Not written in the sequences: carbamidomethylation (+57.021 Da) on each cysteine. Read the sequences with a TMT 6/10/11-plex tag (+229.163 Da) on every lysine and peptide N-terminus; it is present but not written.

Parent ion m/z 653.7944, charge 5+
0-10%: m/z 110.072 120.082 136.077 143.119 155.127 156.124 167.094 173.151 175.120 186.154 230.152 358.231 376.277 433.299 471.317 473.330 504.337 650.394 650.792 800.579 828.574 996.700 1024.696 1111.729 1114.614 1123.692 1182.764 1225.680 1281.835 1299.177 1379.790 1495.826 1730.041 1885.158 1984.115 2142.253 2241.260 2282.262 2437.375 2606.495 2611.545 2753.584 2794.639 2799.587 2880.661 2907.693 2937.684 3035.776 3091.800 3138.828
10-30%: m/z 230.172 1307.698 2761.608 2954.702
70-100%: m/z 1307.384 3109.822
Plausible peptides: {"GAIKPVSAVMKDAGEKFDQK": "almost certain, 99%"}
PTMs: only the fixed ones; Calculated monoisotopic mass: 3263.9290 Da; Precursor error: +2.0 ppm; Explained intensity: 25%; Bond coverage: 12 of 19; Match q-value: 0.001; Protein: sn-glycerol-3-phosphate-binding periplasmic protein UgpB (ugpB, Q0K995); Position in protein: 101-120; Taxon: Cupriavidus necator; Neutral mass: 3263.936 Da; Order taken from the database: G1-A2, P5-V6, M10-K11, A13-E15, K16-D18
Marked peaks: 120.082 -> F immonium; 230.172 -> intact tag; 358.231 -> b2; 376.277 -> y1; 471.317 -> b3; 504.337 -> y2; 650.394 -> p-NH3^5; 800.579 -> a4; 828.574 -> b4; 996.700 -> a6; 1024.696 -> b6; 1111.729 -> b7; 1123.692 -> y5; 1182.764 -> b8; 1281.835 -> b9; 1495.826 -> y9; 1885.158 -> b12; 1984.115 -> y11; 2142.253 -> b15; 2241.260 -> y14; 2437.375 -> y16; 2761.608 -> b18; 2794.639 -> y17

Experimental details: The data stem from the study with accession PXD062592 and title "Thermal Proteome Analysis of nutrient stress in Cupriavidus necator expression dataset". The sample material stems from Cupriavidus necator H16. Experimental condition: strain: H16; material: cells. The protease used was trypsin. Mass spectrometer used: Q Exactive. Fragment m/z values are singly charged equivalents where a charge could be assigned, and as recorded otherwise.